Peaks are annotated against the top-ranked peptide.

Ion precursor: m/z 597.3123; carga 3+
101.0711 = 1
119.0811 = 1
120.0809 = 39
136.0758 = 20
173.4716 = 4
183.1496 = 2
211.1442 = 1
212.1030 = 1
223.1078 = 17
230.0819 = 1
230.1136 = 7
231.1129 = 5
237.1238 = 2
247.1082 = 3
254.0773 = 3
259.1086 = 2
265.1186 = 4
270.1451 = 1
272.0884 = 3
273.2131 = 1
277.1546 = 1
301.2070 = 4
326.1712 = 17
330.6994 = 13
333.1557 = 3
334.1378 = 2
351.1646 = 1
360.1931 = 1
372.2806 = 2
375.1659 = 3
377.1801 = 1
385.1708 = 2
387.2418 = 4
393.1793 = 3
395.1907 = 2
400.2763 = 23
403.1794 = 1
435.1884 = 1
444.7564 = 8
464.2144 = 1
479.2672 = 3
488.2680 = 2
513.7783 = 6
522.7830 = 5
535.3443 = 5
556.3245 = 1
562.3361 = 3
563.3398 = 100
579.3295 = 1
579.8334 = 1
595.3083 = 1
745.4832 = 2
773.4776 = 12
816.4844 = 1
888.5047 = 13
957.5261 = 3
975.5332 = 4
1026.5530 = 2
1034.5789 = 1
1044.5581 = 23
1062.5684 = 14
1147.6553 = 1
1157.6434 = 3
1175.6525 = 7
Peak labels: 223.1078: y2 | 351.1646: y3 | 301.2070: b1 | 400.2763: b2 | 563.3398: b3 | 773.4776: b5 | 888.5047: b6 | 975.5332: b7 | 1062.5684: b8 | 1175.6525: b9 | 333.1557: y3-H2O | 334.1378: y3-NH3 | 435.1884: y4-NH3 | 957.5261: b7-H2O | 1044.5581: b8-H2O | 1157.6434: b9-H2O | 273.2131: a1 | 372.2806: a2 | 535.3443: a3 | 745.4832: a5 | 1034.5789: a8 | 1147.6553: a9 | 183.1496: int(PL-CO) | 211.1442: int(PL) | 212.1030: int(TQ-H2O) | 230.1136: int(TQ) | 237.1238: int(YT-CO) | 247.1082: int(YT-H2O) | 265.1186: int(YT) | 277.1546: int(IY) | 326.1712: int(PLD) | 360.1931: int(VYP) | 375.1659: int(YTQ-H2O) | 377.1801: int(TQF) | 393.1793: int(YTQ) | 101.0711: imm Q | 120.0809: imm F | 136.0758: imm Y
Candidates:
  (+229.16)-AVYPLDSSIYTQFG (0.99)
PTMs: a TMT 6/10/11-plex tag on the N-terminus | Theoretical neutral mass: 1788.9137 Da | Precursor error: +0.8 ppm | Bonds covered: 10 of 13 | Observed mass: 1788.915 Da | Termini: one end was not made by the enzyme

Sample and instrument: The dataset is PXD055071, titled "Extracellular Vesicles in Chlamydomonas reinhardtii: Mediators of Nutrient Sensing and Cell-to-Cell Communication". The analysed material came from Chlamydomonas reinhardtii. Experimental condition: material: extracellular vesicles from culture medium. The protease here was trypsin. Acquisition details: instrument Orbitrap Fusion, fragmentation HCD.